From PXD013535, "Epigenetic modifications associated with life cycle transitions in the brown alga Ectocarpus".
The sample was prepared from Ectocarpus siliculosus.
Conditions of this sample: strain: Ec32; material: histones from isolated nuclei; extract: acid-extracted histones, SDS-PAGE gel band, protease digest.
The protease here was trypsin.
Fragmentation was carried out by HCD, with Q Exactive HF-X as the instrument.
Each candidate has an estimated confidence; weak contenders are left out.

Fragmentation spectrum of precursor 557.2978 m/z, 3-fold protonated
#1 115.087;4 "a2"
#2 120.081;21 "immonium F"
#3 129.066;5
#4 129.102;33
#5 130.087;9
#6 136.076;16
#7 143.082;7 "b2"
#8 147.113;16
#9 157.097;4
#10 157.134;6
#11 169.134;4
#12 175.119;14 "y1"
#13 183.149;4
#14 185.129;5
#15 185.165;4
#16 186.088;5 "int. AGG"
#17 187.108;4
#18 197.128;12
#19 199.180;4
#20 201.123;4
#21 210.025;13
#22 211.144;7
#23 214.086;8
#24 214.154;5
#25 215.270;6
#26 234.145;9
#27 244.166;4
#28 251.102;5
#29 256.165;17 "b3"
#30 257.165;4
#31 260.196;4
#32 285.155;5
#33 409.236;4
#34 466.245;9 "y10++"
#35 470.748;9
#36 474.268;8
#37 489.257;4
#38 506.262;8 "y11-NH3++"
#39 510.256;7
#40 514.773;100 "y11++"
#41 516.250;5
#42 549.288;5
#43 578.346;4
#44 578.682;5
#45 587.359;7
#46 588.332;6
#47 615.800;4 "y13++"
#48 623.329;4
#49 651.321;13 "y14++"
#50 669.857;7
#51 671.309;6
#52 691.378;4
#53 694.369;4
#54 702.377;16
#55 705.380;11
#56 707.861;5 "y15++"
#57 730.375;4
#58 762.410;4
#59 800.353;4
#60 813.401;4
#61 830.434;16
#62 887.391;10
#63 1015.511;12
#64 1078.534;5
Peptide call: AALLASDPPAGGGGFRGR (very likely, 90%)
PTMs: none | Elemental formula: C72H116N24O22 | Calculated monoisotopic mass: 1668.8696 Da | Bonds covered: 7 of 17 | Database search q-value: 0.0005 | Protein match: Uncharacterized protein (Esi_0107_0067, D7FHE0) | Location: 432-449 | Precursor neutral mass: 1668.872 Da